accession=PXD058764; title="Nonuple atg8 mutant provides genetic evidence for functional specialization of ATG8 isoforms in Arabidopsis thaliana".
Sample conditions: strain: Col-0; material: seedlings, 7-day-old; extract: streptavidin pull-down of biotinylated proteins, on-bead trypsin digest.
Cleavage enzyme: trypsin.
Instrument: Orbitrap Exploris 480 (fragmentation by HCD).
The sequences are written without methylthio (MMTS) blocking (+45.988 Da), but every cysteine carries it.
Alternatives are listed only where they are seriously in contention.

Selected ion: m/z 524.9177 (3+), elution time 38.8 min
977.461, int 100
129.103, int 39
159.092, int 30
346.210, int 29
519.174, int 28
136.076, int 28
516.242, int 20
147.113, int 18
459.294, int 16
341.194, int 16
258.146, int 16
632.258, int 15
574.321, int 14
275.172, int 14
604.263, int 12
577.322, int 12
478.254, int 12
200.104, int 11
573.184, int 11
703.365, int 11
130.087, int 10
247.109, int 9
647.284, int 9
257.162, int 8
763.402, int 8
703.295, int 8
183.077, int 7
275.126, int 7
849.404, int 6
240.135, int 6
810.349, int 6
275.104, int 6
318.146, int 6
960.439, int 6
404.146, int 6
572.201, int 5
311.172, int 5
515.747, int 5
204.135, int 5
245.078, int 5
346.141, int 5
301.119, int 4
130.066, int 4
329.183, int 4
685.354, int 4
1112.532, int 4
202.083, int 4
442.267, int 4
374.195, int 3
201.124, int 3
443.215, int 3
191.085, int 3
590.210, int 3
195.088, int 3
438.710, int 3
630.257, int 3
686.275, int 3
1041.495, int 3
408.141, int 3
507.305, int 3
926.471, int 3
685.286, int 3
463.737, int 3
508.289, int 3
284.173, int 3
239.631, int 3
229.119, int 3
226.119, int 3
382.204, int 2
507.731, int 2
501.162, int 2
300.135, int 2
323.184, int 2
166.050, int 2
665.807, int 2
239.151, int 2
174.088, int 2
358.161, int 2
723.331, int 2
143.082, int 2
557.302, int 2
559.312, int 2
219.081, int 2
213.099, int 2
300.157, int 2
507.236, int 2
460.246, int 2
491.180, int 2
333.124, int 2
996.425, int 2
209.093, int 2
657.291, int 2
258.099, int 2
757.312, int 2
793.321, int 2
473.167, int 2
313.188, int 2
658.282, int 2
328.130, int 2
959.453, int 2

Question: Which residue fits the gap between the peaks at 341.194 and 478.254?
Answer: The gap comes to 137.060. The residue that fits is histidine (H), residue mass 137.059.

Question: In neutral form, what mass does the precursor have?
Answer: Neutral mass: 1571.731 Da; formula: (m/z − 1.00728) × 3.

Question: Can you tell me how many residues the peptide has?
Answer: Residue count: 13.

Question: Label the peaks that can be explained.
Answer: 129.103 -> y1-H2O; 130.087 -> y1-NH3; 136.076 -> imm(Y); 147.113 -> y1; 159.092 -> imm(W); 204.135 -> y2; 226.119 -> b2-NH3; 239.631 -> y4++; 323.184 -> y3-H2O; 333.124 -> int NSM; 341.194 -> y3; 374.195 -> int VHH; 382.204 -> y6++; 460.246 -> y4-H2O; 463.737 -> y7++; 478.254 -> y4; 577.322 -> y5; 630.257 -> b6-NH3; 647.284 -> b6; 657.291 -> y11-NH3++; 665.807 -> y11++; 763.402 -> y6; 793.321 -> b7-NH3; 810.349 -> b7; 926.471 -> y7; 996.425 -> b8; 1041.495 -> y8; 1112.532 -> y9

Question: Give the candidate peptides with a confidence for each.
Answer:
1) KNSMADYWVHHGK - confident

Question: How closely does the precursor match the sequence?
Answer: With a calculated m/z of 524.9174, the error comes to +0.6 ppm.

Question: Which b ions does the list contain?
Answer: b6, b7 and b8.